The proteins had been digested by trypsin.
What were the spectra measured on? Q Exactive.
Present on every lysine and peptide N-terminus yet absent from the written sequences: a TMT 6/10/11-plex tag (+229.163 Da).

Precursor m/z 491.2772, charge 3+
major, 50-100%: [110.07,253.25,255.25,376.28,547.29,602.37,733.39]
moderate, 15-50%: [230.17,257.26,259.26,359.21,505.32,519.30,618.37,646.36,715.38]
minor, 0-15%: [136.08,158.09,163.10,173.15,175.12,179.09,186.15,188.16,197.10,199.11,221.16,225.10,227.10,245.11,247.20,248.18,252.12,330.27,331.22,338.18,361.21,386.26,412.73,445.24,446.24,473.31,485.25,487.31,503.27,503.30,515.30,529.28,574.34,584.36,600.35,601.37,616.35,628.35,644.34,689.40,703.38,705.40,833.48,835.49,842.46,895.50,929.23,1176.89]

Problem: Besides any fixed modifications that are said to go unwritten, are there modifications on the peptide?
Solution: No reportable modification.

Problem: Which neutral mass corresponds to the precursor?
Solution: 1470.810 Da [(m/z − 1.00728) × 3].

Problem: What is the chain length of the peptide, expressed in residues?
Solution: A total of 9 residues.

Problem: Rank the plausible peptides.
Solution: ESTVSHPEK (near certain)

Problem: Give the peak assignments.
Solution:
| m/z | ion |
|---|---|
| 110.07 | immonium H |
| 197.10 | int(SH-CO) |
| 199.11 | int(PE-CO) |
| 225.10 | int(SH) |
| 227.10 | int(PE) |
| 230.17 | tag ion |
| 331.22 | a(1) |
| 359.21 | b(1) |
| 361.21 | y(4)-H2O^2+ |
| 376.28 | y(1) |
| 446.24 | b(2) |
| 487.31 | y(2)-H2O |
| 505.32 | y(2) |
| 519.30 | a(3) |
| 529.28 | b(3)-H2O |
| 547.29 | b(3) |
| 584.36 | y(3)-H2O |
| 602.37 | y(3) |
| 618.37 | a(4) |
| 628.35 | b(4)-H2O |
| 646.36 | b(4) |
| 705.40 | a(5) |
| 715.38 | b(5)-H2O |
| 733.39 | b(5) |